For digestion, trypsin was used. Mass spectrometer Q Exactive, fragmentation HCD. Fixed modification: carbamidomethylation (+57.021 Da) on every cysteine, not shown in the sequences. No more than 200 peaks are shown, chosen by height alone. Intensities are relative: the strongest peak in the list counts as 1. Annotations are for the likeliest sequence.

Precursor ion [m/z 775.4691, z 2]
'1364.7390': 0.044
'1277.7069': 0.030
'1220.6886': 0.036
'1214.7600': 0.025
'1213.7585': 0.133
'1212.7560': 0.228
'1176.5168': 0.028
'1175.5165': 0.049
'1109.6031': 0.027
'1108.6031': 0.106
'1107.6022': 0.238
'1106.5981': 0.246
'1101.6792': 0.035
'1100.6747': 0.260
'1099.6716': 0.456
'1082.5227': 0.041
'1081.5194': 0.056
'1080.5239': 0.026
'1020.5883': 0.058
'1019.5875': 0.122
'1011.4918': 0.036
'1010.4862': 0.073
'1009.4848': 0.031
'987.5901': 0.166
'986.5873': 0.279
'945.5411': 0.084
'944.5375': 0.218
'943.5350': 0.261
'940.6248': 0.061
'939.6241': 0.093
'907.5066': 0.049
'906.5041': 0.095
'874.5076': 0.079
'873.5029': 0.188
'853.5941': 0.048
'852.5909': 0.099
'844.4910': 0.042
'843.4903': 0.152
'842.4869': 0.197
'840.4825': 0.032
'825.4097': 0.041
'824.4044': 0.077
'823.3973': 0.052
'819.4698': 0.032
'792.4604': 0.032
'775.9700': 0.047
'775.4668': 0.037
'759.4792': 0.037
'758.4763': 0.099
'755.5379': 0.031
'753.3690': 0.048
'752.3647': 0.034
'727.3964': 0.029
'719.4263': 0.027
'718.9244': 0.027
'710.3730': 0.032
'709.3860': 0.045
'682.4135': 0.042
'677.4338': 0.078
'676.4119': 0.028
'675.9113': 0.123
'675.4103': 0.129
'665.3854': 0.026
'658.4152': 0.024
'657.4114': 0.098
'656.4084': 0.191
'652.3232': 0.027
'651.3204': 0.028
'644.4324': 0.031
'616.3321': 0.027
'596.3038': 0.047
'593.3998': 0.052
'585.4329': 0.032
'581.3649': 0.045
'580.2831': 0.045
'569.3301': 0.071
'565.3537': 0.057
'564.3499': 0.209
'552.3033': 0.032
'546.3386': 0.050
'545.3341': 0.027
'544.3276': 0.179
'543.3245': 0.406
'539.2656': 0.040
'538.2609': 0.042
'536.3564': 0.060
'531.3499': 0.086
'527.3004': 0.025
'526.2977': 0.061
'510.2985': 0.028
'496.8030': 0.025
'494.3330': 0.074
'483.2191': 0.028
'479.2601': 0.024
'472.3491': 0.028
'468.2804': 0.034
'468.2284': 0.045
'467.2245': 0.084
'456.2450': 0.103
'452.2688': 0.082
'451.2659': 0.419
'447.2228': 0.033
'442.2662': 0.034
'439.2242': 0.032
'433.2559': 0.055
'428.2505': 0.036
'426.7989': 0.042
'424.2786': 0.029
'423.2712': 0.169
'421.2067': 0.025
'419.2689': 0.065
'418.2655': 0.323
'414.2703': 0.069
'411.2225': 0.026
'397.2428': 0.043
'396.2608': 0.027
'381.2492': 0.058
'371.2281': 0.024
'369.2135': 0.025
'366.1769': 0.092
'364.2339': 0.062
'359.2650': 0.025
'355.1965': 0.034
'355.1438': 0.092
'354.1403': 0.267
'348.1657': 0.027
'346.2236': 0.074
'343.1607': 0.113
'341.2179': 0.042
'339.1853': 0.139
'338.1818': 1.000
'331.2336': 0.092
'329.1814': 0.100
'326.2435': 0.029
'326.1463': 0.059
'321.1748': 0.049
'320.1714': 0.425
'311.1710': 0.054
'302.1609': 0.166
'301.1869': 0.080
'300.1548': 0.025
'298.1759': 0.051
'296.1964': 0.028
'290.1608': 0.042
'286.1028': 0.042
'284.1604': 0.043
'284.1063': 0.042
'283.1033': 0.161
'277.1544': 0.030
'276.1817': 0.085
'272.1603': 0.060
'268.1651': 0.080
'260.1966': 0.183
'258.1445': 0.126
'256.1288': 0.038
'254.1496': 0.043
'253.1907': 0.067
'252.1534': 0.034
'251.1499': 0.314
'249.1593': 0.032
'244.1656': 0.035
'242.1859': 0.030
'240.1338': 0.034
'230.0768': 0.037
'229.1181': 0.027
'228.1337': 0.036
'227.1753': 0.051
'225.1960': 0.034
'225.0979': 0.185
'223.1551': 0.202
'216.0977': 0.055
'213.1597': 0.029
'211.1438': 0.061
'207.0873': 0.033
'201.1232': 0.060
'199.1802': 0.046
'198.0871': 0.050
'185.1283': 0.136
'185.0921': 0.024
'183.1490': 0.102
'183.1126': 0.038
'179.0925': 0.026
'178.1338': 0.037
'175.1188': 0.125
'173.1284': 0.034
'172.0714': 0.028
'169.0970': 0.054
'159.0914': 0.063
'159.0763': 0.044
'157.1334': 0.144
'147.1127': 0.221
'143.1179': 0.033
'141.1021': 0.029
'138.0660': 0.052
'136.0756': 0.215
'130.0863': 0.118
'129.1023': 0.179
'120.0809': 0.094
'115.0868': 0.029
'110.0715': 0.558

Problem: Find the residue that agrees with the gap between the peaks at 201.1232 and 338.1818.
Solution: The residue mass of histidine (H) is 137.0589, which matches the gap of 137.0586.

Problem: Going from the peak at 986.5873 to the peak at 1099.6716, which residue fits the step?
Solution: The spacing comes out at 113.0843. That corresponds to leucine or isoleucine (L/I), residue mass 113.0841.

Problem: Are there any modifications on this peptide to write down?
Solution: No.

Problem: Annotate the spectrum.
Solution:
147.1127: y1 +K
260.1966: y2 +L
331.2336: y3 +A
418.2655: y4 +S
531.3499: y5 +I
644.4324: y6 +L
758.4763: y7 +N
873.5029: y8 +D
986.5873: y9 +I
1099.6716: y10 +L
1212.7560: y11 +L
675.4103: y12++ +H
718.9244: y13++ +S
201.1232: b2 +LS
338.1818: b3 +H
451.2659: b4 +L
564.3499: b5 +L
677.4338: b6 +I
792.4604: b7 +D
906.5041: b8 +N
1019.5875: b9 +L
510.2985: b9++
129.1023: y1-H2O
130.0863: y1-NH3
242.1859: y2-H2O
371.2281: y7-NH3++
428.2505: y8-H2O++
183.1126: b2-H2O
320.1714: b3-H2O
433.2559: b4-H2O
546.3386: b5-H2O
173.1284: a2
423.2712: a4
536.3564: a5
775.4668: precursor++
159.0763: internal-SA
199.1802: internal-LL-CO
207.0873: internal-SH-H2O
223.1551: internal-HL-CO
225.0979: internal-SH
227.1753: internal-LL
228.1337: internal-NL
229.1181: internal-ID
230.0768: internal-DN
251.1499: internal-HL
341.2179: internal-NLI
343.1607: internal-IDN
364.2339: internal-HLL
456.2450: internal-LIDN
110.0715: Imm-H
252.1534: internal-HL 13C
321.1748: b3-H2O 13C
339.1853: b3 13C
419.2689: y4 13C
424.2786: a4 13C
452.2688: b4 13C
565.3537: b5 13C
675.9113: y12++ 13C
676.4119: y12++ 13C2
719.4263: y13++ 13C
759.4792: y7 13C
775.9700: precursor++ 13C
874.5076: y8 13C
907.5066: b8 13C
987.5901: y9 13C
1020.5883: b9 13C
1100.6747: y10 13C
1101.6792: y10 13C2
1213.7585: y11 13C
1214.7600: y11 13C2

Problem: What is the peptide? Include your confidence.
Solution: LSHLLIDNLISALK
ID confidence: near certain, 99%
Probably co-isolated: LASGLYTWLPTGLR (2+, m/z 774.43): y1 175.1188, b2 185.1283, b3 272.1603, b4 329.1814, b5 442.2662, y5 543.3245, y6 656.4084, y7 842.4869, y8 943.5350, y9 1106.5981